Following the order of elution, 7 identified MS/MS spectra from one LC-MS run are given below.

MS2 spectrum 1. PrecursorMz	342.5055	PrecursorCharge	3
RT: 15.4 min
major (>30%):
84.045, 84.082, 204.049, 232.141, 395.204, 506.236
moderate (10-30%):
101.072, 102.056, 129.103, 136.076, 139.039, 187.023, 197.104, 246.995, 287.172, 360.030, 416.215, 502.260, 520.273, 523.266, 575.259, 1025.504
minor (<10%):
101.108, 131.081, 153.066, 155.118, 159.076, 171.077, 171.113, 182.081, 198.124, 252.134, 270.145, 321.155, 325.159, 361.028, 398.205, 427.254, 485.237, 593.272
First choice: KSAESQGRY, probability 99%
Precursor error: +0.9 ppm
Taxon: Homo sapiens
Order not fixed by the main ion series: K1-A3, G7-R8
Labelled peaks: 84.045: imm E-H2O, 84.082: imm K-NH3, 395.204: y3, 506.236: y4-NH3, 102.056: imm E, 287.172: b3, 101.072: imm Q, 523.266: y4, 416.215: b4, 136.076: imm Y, 1025.504: parent, 485.237: b5-H2O, 198.124: b2-H2O, 270.145: b3-NH3, 398.205: b4-H2O, 593.272: y5-NH3, 101.108: a1, 321.155: y2-NH3, 182.081: y1

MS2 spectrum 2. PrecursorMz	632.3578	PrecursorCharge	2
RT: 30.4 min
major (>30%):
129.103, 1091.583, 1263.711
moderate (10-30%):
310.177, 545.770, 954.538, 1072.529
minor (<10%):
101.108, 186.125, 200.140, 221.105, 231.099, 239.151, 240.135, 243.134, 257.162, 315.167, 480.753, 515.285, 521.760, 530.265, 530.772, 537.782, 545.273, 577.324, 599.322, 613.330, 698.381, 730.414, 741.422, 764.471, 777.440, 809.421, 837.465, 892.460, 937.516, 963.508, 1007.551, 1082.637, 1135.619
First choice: KQNELKNVKY, probability 99%
Precursor error: +2.2 ppm
Taxon: Homo sapiens
Order not fixed by the main ion series: N3-E4, N7-V8
Labelled peaks: 1263.711: parent, 954.538: b8, 310.177: y2, 1082.637: b9, 741.422: b6, 613.330: b5, 1007.551: y8, 239.151: b2-H2O, 937.516: b8-NH3, 240.135: b2-NH3, 101.108: a1, 1135.619: y9, 837.465: b7-H2O, 764.471: y6, 257.162: b2

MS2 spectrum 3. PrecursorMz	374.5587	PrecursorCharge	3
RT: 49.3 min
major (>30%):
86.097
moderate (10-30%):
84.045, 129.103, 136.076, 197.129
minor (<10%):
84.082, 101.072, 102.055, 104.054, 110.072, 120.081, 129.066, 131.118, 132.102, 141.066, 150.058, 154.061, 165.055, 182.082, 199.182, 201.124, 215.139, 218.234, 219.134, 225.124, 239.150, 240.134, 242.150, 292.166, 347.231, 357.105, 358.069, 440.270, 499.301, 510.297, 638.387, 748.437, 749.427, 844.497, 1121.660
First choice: ELLQKYKSL, probability 99%
Precursor error: +4.5 ppm
Taxon: Homo sapiens
Order not fixed by the main ion series: E1-L2, L3-Q4
Labelled peaks: 86.097: imm L/I, 136.076: imm Y, 84.045: imm E-H2O, 748.437: y6-H2O, 84.082: imm K-NH3, 638.387: y5, 1121.660: parent, 749.427: y6-NH3, 292.166: KY internal, 510.297: y4, 132.102: y1, 219.134: y2, 101.072: imm Q, 242.150: LQ internal, 215.139: a2, 225.124: b2-H2O, 102.055: a1, 347.231: y3, 440.270: y7++, 201.124: y2-H2O

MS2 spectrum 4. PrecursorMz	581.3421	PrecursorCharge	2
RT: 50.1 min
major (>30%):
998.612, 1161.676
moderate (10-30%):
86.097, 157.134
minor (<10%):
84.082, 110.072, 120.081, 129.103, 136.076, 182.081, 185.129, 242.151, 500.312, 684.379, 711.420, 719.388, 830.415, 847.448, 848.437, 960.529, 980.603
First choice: AIIQERLRY, probability 90%
Precursor error: +2.6 ppm
Taxon: Homo sapiens
Order not fixed by the main ion series: A1-I2, I3-R6, L7-R8
Labelled peaks: 1161.676: parent, 86.097: imm L/I, 157.134: a2, 185.129: b2, 960.529: y7-NH3, 847.448: y6-NH3, 719.388: y5-NH3, 980.603: b8, 136.076: imm Y, 182.081: y1, 711.420: b6

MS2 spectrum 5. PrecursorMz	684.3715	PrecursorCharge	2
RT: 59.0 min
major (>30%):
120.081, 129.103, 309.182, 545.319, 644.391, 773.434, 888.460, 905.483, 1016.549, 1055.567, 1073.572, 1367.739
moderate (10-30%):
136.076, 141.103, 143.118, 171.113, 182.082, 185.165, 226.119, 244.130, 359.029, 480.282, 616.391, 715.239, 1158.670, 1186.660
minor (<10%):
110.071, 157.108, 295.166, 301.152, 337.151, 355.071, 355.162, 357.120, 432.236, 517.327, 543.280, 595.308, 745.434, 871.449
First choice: RQFLVEDKGLY, probability 99%
Precursor error: +2.9 ppm
Taxon: Homo sapiens
Order not fixed by the main ion series: R1-F3
Labelled peaks: 888.460: b7, 1367.739: parent, 644.391: b5, 773.434: b6, 1073.572: b9, 1055.567: b9-H2O, 1016.549: b8, 545.319: b4, 120.081: imm F, 1158.670: a10, 182.082: y1, 143.118: GL-CO internal, 1186.660: b10, 136.076: imm Y, 616.391: a5, 244.130: DK internal, 480.282: y4, 171.113: GL internal, 745.434: a6, 295.166: y2, 595.308: y5, 432.236: b3, 517.327: a4, 301.152: DKG internal

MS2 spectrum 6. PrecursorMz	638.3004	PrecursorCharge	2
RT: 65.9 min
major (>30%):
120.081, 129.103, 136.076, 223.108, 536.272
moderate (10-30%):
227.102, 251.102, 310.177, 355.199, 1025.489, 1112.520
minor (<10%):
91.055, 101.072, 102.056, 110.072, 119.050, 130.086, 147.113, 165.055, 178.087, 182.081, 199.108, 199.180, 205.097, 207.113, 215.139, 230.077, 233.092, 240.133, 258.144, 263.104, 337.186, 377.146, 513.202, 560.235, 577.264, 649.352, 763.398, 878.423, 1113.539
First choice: YSFDNLPEKY, probability 99%
Precursor error: +3.4 ppm
Taxon: Homo sapiens
Order not fixed by the main ion series: P7-E8
Labelled peaks: 136.076: imm Y, 536.272: y4, 120.081: imm F, 223.108: a2, 355.199: PEK internal, 310.177: y2, 227.102: PE internal, 251.102: b2, 1112.520: y9, 1025.489: y8, 878.423: y7, 182.081: y1, 763.398: y6, 240.133: EK-H2O internal, 377.146: FDN internal, 233.092: b2-H2O, 230.077: DN internal, 263.104: FD internal, 102.056: imm E, 199.108: PE-CO internal, 649.352: y5, 337.186: PEK-H2O internal, 258.144: EK internal, 513.202: b4

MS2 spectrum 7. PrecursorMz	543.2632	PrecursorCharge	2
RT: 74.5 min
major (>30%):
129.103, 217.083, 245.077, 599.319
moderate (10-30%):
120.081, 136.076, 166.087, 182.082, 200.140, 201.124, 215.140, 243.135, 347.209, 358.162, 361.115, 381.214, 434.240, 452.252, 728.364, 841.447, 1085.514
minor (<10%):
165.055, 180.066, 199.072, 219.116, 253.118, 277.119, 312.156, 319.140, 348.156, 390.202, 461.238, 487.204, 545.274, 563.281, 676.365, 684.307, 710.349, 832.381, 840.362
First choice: DELEFAKSF, probability 99%
Precursor error: +3.8 ppm
Taxon: Homo sapiens
Order not fixed by the main ion series: D1-E2
Labelled peaks: 245.077: b2, 217.083: a2, 599.319: y5, 381.214: y3, 120.081: imm F, 200.140: AK internal, 243.135: EL internal, 728.364: y6, 1085.514: parent, 452.252: y4, 215.140: EL-CO internal, 841.447: y7, 434.240: y4-H2O, 166.087: y1, 358.162: b3, 347.209: FAK internal, 253.118: y2, 710.349: y6-H2O, 390.202: LEF internal, 461.238: LEFA internal, 277.119: EF internal, 348.156: EFA internal, 487.204: b4

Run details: The sample is from Homo sapiens. Sample conditions: extract: MHC class I immunoprecipitated peptides. These are peptides measured without any protease digest. What were the spectra measured on? orbitrap.